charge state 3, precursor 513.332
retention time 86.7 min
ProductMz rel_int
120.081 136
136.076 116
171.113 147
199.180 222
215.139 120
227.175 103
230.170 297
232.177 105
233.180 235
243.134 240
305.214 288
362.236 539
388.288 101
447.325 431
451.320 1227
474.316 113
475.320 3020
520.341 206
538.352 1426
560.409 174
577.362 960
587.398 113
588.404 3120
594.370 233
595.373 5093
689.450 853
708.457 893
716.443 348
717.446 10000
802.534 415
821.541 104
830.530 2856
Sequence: [+304.2071]-GIIELLGSK[+304.2071]
Reliability: 99%
Lower-ranked matches: n/a
Mods: a TMTpro tag on the N-terminus and a TMTpro tag on K9
Chemical formula: C58[13C]14H126N12[15N]4O19
Monoisotopic mass: 1536.9736 Da
Cleavages seen: 8 of 8
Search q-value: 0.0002
Species: Rattus norvegicus
Fragment annotation: {"717.45": "b4", "595.37": "y3", "588.40": "b3", "475.32": "b2", "830.53": "b5", "538.35": "y2", "451.32": "y1", "577.36": "y3-H2O", "708.46": "y4", "689.45": "a4", "362.24": "b1", "447.33": "a2", "802.53": "a5", "305.21": "whole tag", "243.13": "internal IE", "199.18": "internal II-CO", "520.34": "y2-H2O", "560.41": "a3", "171.11": "internal LG", "215.14": "internal IE-CO", "821.54": "y5", "227.18": "internal II"}

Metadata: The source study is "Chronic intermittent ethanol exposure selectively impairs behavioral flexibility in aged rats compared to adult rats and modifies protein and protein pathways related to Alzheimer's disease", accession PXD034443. Species of origin: Rattus norvegicus. Sample details: material: hippocampus; time: aged (70 weeks old at start); tmt mix: ethanol gavage and water gavage rats; fraction: 20. The proteins had been digested by trypsin. Spectra were acquired on Q Exactive HF.